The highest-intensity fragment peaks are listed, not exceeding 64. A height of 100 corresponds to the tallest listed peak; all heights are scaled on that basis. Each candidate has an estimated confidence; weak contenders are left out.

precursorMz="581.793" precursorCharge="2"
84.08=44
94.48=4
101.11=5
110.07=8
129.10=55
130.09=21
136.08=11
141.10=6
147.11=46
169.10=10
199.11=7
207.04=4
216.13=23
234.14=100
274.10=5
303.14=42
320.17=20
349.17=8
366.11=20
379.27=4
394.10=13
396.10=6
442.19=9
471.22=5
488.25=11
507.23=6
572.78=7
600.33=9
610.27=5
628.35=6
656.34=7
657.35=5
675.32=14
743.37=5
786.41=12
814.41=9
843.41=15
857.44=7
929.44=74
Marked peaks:
  147.11 y1
  234.14 y2
  349.17 y3
  507.23 y5
  675.32 y7
  843.41 y9
  320.17 b2
  488.25 b4
  656.34 b6
  743.37 b7
  814.41 b8
  929.44 b9
  129.10 y1-18
  130.09 y1-17
  216.13 y2-18
  303.14 b2-17
  471.22 b4-17
  628.35 a6
  786.41 a8
  572.78 precursor-18^2+
  141.10 PA-28 internal
  169.10 PA internal
  274.10 SAD internal
  442.19 PASAD internal
  84.08 imm K-17
  136.08 imm Y
Interpretation: YRPAPASADSK (99%)
Modified residues: none
Formula: C50H79N15O17
Monoisotopic mass: 1161.5778 Da
Share of listed intensity explained: 85%
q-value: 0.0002
Protein: Putative NADH-quinone oxidoreductase, subunit G (NITMOv2_0163, A0A0K2G6N0)
Protein positions: 773-783
Organism: Nitrospira moscoviensis
Measured neutral mass: 1161.571 Da

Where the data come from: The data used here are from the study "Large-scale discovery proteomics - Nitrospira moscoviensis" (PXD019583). organism=Nitrospira moscoviensis. The proteins were cleaved with trypsin. Data acquired on Q Exactive.